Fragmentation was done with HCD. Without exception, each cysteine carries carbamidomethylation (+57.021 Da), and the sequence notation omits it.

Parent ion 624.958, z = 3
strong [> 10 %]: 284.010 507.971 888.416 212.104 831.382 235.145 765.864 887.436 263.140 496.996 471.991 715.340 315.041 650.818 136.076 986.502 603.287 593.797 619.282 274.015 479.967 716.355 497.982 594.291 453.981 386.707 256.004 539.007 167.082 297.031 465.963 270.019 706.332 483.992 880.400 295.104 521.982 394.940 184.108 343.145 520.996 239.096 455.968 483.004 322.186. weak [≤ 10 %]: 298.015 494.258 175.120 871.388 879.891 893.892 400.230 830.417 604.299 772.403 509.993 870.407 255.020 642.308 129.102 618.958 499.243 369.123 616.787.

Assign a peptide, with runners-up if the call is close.
PNMTENGLEDESRPQR [high]

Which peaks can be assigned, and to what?
y(1) 175.120; a(2) 184.108; b(2) 212.104; y(5)++ 322.186; b(3) 343.145; y(6)++ 386.707; y(3) 400.230; y(10)++ 593.797; precursor-H2O+++ 618.958; precursor-NH3+++ 619.282; y(11)-NH3++ 642.308; y(11)++ 650.818; y(12)-H2O++ 706.332; y(12)++ 715.340; y(13)++ 765.864; y(6) 772.403; y(14)++ 831.382; y(7)-NH3 870.407; y(15)-NH3++ 879.891; y(15)-NH3++ isotope 880.400; y(7) 887.436

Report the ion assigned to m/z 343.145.
m/z 343.145 is due to b(3), that is, the first 3 residues (PNM), charge 1+.

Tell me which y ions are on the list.
y1, y3, y5, y6, y7, y10, y11, y12, y13 and y14.

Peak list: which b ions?
b2 and b3.

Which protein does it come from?
RNA-binding protein FXR2 (FXR2, P51116), residues 569 to 584.